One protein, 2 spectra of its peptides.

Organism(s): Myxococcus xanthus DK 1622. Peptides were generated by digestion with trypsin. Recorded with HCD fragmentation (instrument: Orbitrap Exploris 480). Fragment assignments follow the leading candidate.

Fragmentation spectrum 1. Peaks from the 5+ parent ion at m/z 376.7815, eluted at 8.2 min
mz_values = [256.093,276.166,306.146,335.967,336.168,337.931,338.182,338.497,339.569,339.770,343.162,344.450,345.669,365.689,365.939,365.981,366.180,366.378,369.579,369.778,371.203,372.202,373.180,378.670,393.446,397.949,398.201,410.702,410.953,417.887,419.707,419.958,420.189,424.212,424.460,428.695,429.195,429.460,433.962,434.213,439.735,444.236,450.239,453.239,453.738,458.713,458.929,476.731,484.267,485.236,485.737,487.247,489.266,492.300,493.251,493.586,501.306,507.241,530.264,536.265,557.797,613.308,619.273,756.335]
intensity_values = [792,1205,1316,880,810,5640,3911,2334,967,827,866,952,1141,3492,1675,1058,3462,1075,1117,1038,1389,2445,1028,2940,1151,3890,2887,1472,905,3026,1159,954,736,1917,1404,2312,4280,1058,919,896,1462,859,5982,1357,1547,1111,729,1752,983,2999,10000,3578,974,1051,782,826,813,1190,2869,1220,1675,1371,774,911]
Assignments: 256.093 (b3-H2O), 276.166 (y2), 339.569 (y14 5+), 339.770 (y14 5+ iso1), 371.203 (y6 2+), 372.202 (y9 3+), 373.180 (precursor-H2O 5+), 417.887 (y10 3+), 439.735 (y7 2+), 450.239 (y11 3+), 484.267 (y4), 489.266 (y8 2+), 493.251 (y12 3+), 493.586 (y12 3+ iso1), 536.265 (y13 3+), 557.797 (y9 2+), 613.308 (y5)
Assignment: EGSEEPHHVHKEAHTR
Confidence: 99%

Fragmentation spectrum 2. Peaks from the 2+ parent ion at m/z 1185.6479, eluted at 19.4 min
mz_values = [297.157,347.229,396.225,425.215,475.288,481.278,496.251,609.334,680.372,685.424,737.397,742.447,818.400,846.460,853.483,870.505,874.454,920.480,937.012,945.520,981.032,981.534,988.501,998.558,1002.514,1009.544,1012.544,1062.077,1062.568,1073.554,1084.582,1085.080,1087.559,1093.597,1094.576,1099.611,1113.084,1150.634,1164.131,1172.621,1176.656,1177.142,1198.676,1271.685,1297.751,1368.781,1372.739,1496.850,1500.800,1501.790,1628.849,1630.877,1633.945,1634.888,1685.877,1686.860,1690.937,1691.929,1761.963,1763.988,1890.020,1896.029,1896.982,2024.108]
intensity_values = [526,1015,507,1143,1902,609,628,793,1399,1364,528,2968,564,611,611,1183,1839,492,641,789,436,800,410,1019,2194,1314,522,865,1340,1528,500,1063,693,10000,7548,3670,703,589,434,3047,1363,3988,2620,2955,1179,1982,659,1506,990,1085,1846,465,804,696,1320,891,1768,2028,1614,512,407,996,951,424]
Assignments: 297.157 (int PAGA), 347.229 (y3), 396.225 (int QGPI), 425.215 (int PAGAQ), 475.288 (y4), 481.278 (b6), 496.251 (int PAGAQA), 609.334 (b7), 680.372 (b8), 685.424 (y6), 737.397 (b9), 742.447 (y7), 846.460 (a10), 853.483 (y8-NH3), 870.505 (y8), 874.454 (b10), 937.012 (y18-NH3 2+), 945.520 (y18 2+), 981.032 (y19 2+), 981.534 (y9-NH3), 998.558 (y9), 1002.514 (b11), 1009.544 (y20 2+), 1012.544 (b21 2+), 1062.077 (b22 2+), 1073.554 (b12), 1084.582 (y22-H2O 2+), 1085.080 (y22-NH3 2+), 1093.597 (y22 2+), 1099.611 (y10), 1172.621 (b13), 1176.656 (precursor-H2O 2+), 1177.142 (precursor-NH3 2+), 1198.676 (y11), 1271.685 (b14), 1297.751 (y12), 1368.781 (y13), 1372.739 (b15), 1496.850 (y14), 1500.800 (b16), 1628.849 (b17), 1685.877 (b18), 1690.937 (y16), 1691.929 (y16 iso1), 1761.963 (y17), 1890.020 (y18), 1896.029 (b20)
Assignment: ALPAGAQAGHQAVVTQQGPIQVTK
Confidence: 99%

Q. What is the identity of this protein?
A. NADH-quinone oxidoreductase subunit I (nuoI, Q1D8T0).

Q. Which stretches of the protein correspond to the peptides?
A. EGSEEPHHVHKEAHTR (192-207), ALPAGAQAGHQAVVTQQGPIQVTK (228-251).

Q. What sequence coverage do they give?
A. Covered residues: 40/254 (16%).